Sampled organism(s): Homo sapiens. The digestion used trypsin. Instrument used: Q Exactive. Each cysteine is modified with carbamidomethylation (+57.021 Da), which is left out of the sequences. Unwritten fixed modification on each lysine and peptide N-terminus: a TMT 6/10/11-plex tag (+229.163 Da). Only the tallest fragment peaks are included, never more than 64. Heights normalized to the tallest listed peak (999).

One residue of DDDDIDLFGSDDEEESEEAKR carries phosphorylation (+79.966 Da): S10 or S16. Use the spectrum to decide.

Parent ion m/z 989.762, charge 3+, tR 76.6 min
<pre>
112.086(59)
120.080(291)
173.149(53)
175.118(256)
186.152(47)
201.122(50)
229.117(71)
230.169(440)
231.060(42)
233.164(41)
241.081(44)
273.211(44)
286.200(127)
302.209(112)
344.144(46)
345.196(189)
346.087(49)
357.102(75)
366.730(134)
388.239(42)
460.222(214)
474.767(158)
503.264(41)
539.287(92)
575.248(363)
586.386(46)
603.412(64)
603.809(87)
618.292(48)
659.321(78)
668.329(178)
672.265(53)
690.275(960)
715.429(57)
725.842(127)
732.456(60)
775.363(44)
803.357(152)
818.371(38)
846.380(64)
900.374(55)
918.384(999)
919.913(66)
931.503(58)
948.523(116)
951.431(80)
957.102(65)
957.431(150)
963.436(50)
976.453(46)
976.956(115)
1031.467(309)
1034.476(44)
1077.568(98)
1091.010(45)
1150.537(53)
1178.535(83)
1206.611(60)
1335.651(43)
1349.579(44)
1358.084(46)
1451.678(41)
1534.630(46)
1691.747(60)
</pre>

The modification is placed on S10, which gives DDDDIDLFGS[+79.9663]DDEEESEEAKR. The signal assigned to y(6)++ at 474.767, y(9)++ at 668.329 and y(10)++ at 725.842 is compatible with S10 and not with S16.

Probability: 99%
Ions assigned:
m/z 918.384: b(6)+
m/z 690.275: b(4)+
m/z 230.169: whole tag
m/z 575.248: b(3)+
m/z 1031.467: b(7)+
m/z 120.080: Imm-F
m/z 175.118: y(1)+
m/z 460.222: b(2)+
m/z 345.196: b(1)+
m/z 668.329: y(9)++
m/z 474.767: y(6)++
m/z 803.357: b(5)+
m/z 957.431: precursor-H3PO4+++ isotope
m/z 366.730: y(4)++
m/z 725.842: y(10)++
m/z 948.523: y(6)+
m/z 302.209: y(3)++
m/z 1077.568: y(7)+
m/z 539.287: y(7)++
m/z 603.809: y(8)++
m/z 1178.535: b(8)+
m/z 659.321: y(9)-H2O++
m/z 229.117: internal DI
m/z 919.913: y(14)-H3PO4++
m/z 957.102: precursor-H3PO4+++
m/z 846.380: y(13)-H3PO4++
m/z 603.412: y(3)+
m/z 1691.747: y(13)-H3PO4+
m/z 1206.611: y(8)+
m/z 732.456: y(4)+
m/z 112.086: Imm-R-NH3
m/z 931.503: y(6)-NH3+
m/z 715.429: y(4)-NH3+
m/z 900.374: b(6)-H2O+
m/z 672.265: b(4)-H2O+
m/z 1150.537: a(8)+
m/z 201.122: internal DI-CO
m/z 346.087: internal DDD
m/z 976.453: y(15)-H3PO4++
m/z 1534.630: b(12)-H3PO4+
m/z 344.144: internal DDI
m/z 586.386: y(3)-NH3+
m/z 775.363: a(5)+
m/z 1335.651: y(9)+
m/z 231.060: internal DD